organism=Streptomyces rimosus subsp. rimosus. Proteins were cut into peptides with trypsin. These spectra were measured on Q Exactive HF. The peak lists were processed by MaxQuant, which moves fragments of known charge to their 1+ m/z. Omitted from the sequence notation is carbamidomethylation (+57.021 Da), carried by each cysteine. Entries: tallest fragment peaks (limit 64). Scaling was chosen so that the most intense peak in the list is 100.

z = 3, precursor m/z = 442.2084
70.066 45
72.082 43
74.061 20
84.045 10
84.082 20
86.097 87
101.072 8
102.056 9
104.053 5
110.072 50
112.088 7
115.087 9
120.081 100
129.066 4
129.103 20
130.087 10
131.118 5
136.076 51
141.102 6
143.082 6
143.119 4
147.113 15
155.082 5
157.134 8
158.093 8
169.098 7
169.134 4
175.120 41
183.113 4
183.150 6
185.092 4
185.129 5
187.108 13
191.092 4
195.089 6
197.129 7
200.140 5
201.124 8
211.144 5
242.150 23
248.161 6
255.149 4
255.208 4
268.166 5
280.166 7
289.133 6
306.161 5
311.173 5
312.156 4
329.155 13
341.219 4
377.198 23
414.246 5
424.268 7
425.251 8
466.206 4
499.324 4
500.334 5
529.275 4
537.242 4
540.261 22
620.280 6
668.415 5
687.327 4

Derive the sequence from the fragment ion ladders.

Given a precursor m/z of 442.2084 and a charge of 3+, the neutral mass equals 1323.603 Da.

y ions in order from the C-terminus, measured from water plus a proton (19.018):
y1 175.120: +156.102 = R
y2 306.161: +131.041 = M
y3 377.198: +71.037 = A
y4 540.261: +163.063 = Y
y5 687.327: +147.066 = F
From the final y ion to the full peptide (MH+): 637.28 = residues left unassigned

In the b series, reading runs from the N-terminus and begins at a proton (1.007):
b2 143.082: +142.075 = maybe A + A
b? 466.206: +323.124 = possibly H + W
b? 537.242: +71.036 = A

From b 537.242, y 687.327 and the neutral mass: 101.05 = T

Combined: [142.075][323.124]ATFYAMR. These steps give only the mass of each gap.

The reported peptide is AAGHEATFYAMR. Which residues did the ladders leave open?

Gap 142.075 -> AA (142.074)
Gap 323.124 -> GHE (323.123)
Total: 1323.603 Da calculated, 1323.603 Da from the precursor.

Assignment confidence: confident, 99%
What each peak is:
120.081: immonium F
136.076: immonium Y
110.072: immonium H
175.120: y1
377.198: y3
540.261: y4
74.061: immonium T
84.045: immonium E-18
115.087: a2
102.056: immonium E
101.072: int AG-28
158.093: y1-17
112.088: immonium R-17
143.082: b2
289.133: y2-17
620.280: b7-18
195.089: int GH
306.161: y2
104.053: immonium M
537.242: b6
466.206: b5
687.327: y5
129.066: int AG